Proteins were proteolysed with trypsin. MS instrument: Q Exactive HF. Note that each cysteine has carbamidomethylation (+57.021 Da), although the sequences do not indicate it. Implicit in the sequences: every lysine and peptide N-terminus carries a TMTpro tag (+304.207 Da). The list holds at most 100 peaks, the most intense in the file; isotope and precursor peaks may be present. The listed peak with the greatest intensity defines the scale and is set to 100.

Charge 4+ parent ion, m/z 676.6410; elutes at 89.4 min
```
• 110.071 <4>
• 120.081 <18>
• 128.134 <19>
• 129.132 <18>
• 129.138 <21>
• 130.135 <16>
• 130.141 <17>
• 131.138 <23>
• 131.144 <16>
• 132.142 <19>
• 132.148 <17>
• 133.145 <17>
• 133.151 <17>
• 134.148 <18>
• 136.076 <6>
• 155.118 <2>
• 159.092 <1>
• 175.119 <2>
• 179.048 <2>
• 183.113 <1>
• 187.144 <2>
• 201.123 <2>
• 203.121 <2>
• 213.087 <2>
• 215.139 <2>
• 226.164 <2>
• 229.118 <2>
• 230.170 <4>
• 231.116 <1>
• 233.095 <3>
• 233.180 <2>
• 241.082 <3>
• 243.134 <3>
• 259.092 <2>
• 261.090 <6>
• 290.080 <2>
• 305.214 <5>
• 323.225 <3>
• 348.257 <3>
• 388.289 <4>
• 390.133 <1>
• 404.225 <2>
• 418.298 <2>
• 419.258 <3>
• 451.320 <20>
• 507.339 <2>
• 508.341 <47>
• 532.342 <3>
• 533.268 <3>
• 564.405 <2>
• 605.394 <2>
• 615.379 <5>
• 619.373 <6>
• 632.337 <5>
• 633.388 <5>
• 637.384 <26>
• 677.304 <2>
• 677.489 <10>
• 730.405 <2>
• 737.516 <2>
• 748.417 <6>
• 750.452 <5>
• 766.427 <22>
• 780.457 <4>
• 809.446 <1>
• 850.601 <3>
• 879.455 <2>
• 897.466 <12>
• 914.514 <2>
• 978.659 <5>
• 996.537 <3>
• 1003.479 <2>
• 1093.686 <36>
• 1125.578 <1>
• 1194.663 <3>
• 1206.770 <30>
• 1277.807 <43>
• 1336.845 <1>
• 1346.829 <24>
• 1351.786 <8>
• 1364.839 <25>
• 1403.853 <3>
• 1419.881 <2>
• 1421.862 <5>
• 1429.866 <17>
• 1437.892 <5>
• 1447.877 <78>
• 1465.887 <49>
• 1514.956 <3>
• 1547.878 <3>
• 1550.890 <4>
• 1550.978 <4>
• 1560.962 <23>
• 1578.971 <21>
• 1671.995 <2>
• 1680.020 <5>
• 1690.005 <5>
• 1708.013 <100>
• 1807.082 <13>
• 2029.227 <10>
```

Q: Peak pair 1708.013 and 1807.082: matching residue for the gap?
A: That is a gap of 99.069, so it matches valine (V) (residue mass 99.068).

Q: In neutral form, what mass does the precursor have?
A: 2702.535 Da; that is (m/z − 1.00728) times 4.

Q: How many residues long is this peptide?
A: Peptide length = 16 residues.

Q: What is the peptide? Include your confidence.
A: KLQDLASTIEVMEEGK, probability 0.99

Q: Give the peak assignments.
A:
mz,ion
451.320,y1
226.164,y1(2+)
508.341,y2
637.384,y3
766.427,y4
897.466,y5
996.537,y6
1125.578,y7
737.516,b1
850.601,b2
978.659,b3
1093.686,b4
1206.770,b5
1277.807,b6
1364.839,b7
1465.887,b8
1578.971,b9
1708.013,b10
1807.082,b11
619.373,y3-18
748.417,y4-18
879.455,y5-18
1346.829,b7-18
1447.877,b8-18
1560.962,b9-18
1690.005,b10-18
1336.845,a7
1437.892,a8
1550.978,a9
1680.020,a10
187.144,internal TI-28
201.123,internal DL-28
203.121,internal VM-28
215.139,internal TI
229.118,internal DL
231.116,internal VM
233.095,internal ME-28
241.082,internal EE-18
243.134,internal IE
259.092,internal EE
261.090,internal ME
390.133,internal MEE
305.214,whole tag
128.134,reporter ion
129.132,reporter ion
129.138,reporter ion
130.135,reporter ion
130.141,reporter ion
131.138,reporter ion
131.144,reporter ion
132.142,reporter ion
132.148,reporter ion
133.145,reporter ion
133.151,reporter ion
134.148,reporter ion

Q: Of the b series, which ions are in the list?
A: b1, b2, b3, b4, b5, b6, b7, b8, b9, b10 and b11.